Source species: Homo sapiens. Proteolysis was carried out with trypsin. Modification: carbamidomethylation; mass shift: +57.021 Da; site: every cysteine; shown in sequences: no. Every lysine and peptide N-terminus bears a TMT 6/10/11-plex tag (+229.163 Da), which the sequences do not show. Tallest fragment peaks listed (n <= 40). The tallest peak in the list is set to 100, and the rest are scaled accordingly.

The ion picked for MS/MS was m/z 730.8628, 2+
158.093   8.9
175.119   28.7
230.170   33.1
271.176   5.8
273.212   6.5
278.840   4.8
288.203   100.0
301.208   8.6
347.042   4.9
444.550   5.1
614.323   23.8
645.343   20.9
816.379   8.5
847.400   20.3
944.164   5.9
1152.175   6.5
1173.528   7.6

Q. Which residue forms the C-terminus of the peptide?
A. Arginine [R].

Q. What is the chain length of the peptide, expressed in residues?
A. The peptide is 11 residues long.

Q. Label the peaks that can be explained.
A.
mz,ion
175.119,y1
288.203,y2
614.323,y5
816.379,y7
301.208,b1
645.343,b4
847.400,b6
1173.528,b9
158.093,y1-NH3
271.176,y2-NH3
273.212,a1
230.170,tag ion

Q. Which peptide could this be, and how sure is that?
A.
#1 ATQDSDNPDLR	99%